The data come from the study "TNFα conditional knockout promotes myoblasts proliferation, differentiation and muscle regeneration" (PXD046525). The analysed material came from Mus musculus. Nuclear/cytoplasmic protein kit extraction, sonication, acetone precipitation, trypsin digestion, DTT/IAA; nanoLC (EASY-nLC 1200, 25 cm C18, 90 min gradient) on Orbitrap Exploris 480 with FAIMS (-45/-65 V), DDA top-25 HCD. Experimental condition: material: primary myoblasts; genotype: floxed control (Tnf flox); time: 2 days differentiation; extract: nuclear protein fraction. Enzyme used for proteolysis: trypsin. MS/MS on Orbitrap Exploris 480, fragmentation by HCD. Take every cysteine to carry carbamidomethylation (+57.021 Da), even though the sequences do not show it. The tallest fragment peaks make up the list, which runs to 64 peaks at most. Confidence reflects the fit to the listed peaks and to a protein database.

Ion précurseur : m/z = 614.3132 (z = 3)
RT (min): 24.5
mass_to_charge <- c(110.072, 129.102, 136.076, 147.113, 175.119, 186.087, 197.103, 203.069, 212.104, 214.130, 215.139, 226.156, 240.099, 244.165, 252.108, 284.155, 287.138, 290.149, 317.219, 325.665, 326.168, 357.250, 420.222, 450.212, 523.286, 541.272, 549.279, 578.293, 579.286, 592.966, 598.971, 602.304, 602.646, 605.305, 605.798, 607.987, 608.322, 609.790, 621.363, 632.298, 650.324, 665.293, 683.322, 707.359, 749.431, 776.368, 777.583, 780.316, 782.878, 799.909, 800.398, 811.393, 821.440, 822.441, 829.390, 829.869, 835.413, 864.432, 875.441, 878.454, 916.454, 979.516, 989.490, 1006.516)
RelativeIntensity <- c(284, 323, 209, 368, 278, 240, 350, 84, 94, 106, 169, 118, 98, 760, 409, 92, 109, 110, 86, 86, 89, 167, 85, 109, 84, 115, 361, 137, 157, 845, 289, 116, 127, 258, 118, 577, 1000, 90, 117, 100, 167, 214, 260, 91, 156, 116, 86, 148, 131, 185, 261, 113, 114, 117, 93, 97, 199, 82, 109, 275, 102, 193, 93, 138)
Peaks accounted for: 147.113 (y1 +K) | 244.165 (y2 +P) | 357.250 (y3 +L) | 621.363 (y5 +TY) | 749.431 (y6 +Q) | 878.454 (y7 +E) | 1006.516 (y8 +Q) | 252.108 (b2 +HN) | 450.212 (b4 +PT) | 549.279 (b5 +V) | 650.324 (b6 +T) | 325.665 (b6(2+)) | 707.359 (b7 +G) | 835.413 (b8 +Q) | 129.102 (y1-H2O) | 226.156 (y2-H2O) | 989.490 (y8-NH3) | 110.072 (immonium H) | 136.076 (immonium Y)
Likeliest peptide: HNPTVTGQQEQTYLPK
P(correct): 99%
Modifications: none; Chemical formula: C80H125N23O27; Calculated monoisotopic mass: 1839.9115 Da; Precursor error: +3.4 ppm; Intensity explained: 34%; Bonds covered: 12 of 15; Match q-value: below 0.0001; Source protein: La-related protein 4 (Larp4, Q8BWW4); Residues: 408-423; Organism: Mus musculus; Precursor neutral mass: 1839.918 Da; Order not shown by the fragments: H1-N2, P3-T4, T12-Y13